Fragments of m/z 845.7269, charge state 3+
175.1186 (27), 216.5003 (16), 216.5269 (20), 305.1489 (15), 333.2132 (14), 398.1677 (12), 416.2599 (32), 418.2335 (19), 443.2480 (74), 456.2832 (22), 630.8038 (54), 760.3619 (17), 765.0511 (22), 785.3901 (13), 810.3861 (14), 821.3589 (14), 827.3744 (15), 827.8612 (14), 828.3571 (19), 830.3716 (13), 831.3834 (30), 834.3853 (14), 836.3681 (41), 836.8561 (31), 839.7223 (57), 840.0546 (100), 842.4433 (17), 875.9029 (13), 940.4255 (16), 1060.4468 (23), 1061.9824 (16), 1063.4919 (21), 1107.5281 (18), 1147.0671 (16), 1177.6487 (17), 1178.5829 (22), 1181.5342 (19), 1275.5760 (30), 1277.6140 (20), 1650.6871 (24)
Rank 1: QERLEEMFPDEMDTPRDVAAR
Certainty: probable, 90%
Calculated mass: 2534.1530 Da; Error: +2.3 ppm; Share of listed intensity explained: 50%; Protein: Pre-rRNA-processing protein TSR1 homolog (Tsr1, Q5SWD9)
Fragment matches: 175.1186 = y_1; 416.2599 = y_4; 443.2480 = y_8++; 630.8038 = y_11++; 785.3901 = b_6; 810.3861 = y_14++; 839.7223 = prec-H2O+++; 840.0546 = prec-NH3+++; 875.9029 = y_15++; 940.4255 = y_16++; 1060.4468 = b_17++; 1063.4919 = b_8; 1275.5760 = b_10; 1650.6871 = b_13

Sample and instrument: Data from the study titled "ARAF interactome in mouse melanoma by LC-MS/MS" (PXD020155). The biological source of the sample is Mus musculus. Recorded for this sample: strain: NRAS-mutated mouse melanoma cells; material: cultured melanoma cells; medium: HAM F-12 with 10% fetal bovine serum; extract: anti-ARAF immunoprecipitation, on-bead tryptic digest. Proteins were digested with trypsin. Acquisition details: instrument Q Exactive HF-X, fragmentation HCD.